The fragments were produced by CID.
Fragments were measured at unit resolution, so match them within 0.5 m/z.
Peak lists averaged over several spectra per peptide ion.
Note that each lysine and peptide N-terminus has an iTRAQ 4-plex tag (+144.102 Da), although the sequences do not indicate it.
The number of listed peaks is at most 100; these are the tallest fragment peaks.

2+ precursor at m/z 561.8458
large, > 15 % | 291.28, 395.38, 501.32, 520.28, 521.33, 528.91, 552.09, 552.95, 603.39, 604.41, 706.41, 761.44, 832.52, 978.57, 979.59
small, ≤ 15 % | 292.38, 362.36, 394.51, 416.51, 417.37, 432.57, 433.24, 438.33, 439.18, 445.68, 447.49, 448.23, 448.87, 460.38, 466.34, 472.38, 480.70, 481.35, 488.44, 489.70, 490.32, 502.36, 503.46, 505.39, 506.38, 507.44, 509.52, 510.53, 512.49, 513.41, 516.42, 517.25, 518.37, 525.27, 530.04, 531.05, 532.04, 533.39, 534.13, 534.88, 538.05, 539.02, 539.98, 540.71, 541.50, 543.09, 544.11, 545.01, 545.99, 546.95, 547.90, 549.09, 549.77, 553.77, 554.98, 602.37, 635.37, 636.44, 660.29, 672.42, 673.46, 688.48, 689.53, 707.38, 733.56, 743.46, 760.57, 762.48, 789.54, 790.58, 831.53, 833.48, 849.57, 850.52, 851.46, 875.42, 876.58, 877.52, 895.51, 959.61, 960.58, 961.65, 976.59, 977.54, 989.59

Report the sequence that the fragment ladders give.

The neutral mass of the precursor (m/z 561.8458, 2+) is 1121.677 Da.

From the C-terminus, the y series, with water plus one proton (19.018) as its origin:
y1 291.28: +272.26 = K(+144.10)
y2 362.36: +71.08 = A
y3 433.24: +70.88 = A
y4 520.28: +87.04 = S
y5 635.37: +115.09 = D
y6 706.41: +71.04 = A
Going from the last y ion to the whole peptide (MH+): 416.27 = K(+144.10) with the terminal +144.10

b ladder, read from the N-terminal end, beginning with a proton (1.007):
b1 417.37: +416.36 = K(+144.10) with the terminal +144.10
b2 488.44: +71.07 = A
b3 603.39: +114.95 = D
b5 761.44: +158.05 = possibly A + S, or G + T
b6 832.52: +71.08 = A
From the final b ion to the full peptide (MH+, water subtracted): 272.15 = K(+144.10)

The peptide assignment is KADSAAK, for which the calculated mass is 1121.677 Da.

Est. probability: 0.99
Assigned peaks:
m/z 291.28: y1
m/z 362.36: y2
m/z 417.37: b1
m/z 433.24: y3
m/z 460.38: a2
m/z 488.44: b2
m/z 520.28: y4
m/z 521.33: y4 M+1
m/z 552.95: parent-18^2+
m/z 603.39: b3
m/z 604.41: b3 M+1
m/z 635.37: y5
m/z 636.44: y5 M+1
m/z 672.42: b4-18
m/z 706.41: y6
m/z 707.38: y6 M+1
m/z 743.46: b5-18
m/z 761.44: b5
m/z 762.48: b5 M+1
m/z 832.52: b6
m/z 833.48: b6 M+1